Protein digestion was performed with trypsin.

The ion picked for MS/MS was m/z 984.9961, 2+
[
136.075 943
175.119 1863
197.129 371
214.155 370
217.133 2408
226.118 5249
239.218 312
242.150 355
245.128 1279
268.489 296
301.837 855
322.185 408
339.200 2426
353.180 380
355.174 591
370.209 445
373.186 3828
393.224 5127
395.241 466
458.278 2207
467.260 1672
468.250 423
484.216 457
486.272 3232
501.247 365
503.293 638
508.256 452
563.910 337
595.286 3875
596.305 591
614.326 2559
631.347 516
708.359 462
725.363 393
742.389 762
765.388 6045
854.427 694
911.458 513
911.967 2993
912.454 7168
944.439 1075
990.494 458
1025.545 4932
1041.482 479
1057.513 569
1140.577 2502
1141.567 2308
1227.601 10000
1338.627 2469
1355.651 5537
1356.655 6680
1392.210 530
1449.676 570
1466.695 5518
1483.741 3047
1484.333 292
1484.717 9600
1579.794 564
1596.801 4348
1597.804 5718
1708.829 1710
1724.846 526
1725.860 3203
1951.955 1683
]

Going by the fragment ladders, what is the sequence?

The neutral mass is 1967.978 Da for the 2+ precursor at m/z 984.9961.

The y series goes from the C-terminus, and its starting value is water plus a proton (19.018):
y1 175.119: +156.101 = R
y2 322.185: +147.066 = F
y3 393.224: +71.039 = A
y4 508.256: +115.032 = D
y5 595.286: +87.030 = S
y6 708.359: +113.073 = L/I
y7 765.388: +57.029 = G
y8 912.454: +147.066 = F
y9 1025.545: +113.091 = L/I
y10 1140.577: +115.032 = D
y11 1227.601: +87.024 = S
y12 1355.651: +128.050 = Q
y14 1596.801: +241.150 = possibly L/I + Q
y15 1724.846: +128.045 = Q
End of the y ladder to MH+: 244.14 = possibly F + P, or L/I + M

b ladder, read from the N-terminal end, beginning with a proton (1.007):
b2 245.128: +244.121 = possibly F + P, or L/I + M
b3 373.186: +128.058 = Q
b4 486.272: +113.086 = L/I
b5 614.326: +128.054 = Q
b6 742.389: +128.063 = Q
b8 944.439: +202.050 = possibly D + S
b9 1057.513: +113.074 = L/I

Combined: <244.121>QLQQSDLFGLSDAFR. These steps give only the mass of each gap. Leu and Ile weigh the same, so both are written L.

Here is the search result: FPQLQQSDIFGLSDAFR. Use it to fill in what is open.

- FP: calculated 244.121, observed 244.121
Peptide mass: 1967.974 Da (calculated).

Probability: 99%
Marked peaks: 175.12 y1 | 322.19 y2 | 393.22 y3 | 508.26 y4 | 595.29 y5 | 708.36 y6 | 765.39 y7 | 912.45 y8 | 1025.55 y9 | 1140.58 y10 | 1227.60 y11 | 1355.65 y12 | 1483.74 y13 | 1596.80 y14 | 1724.85 y15 | 911.46 y16++ | 245.13 b2 | 373.19 b3 | 486.27 b4 | 614.33 b5 | 742.39 b6 | 944.44 b8 | 1057.51 b9 | 1338.63 y12-NH3 | 1466.70 y13-NH3 | 1579.79 y14-NH3 | 854.43 y15-NH3++ | 355.17 b3-H2O | 725.36 b6-NH3 | 217.13 a2 | 458.28 a4 | 214.16 int. QL-CO | 226.12 int. PQ | 242.15 int. QL | 339.20 int. PQL | 370.21 int. QLQ | 467.26 int. PQLQ | 1356.66 y12 isotope | 1597.80 y14 isotope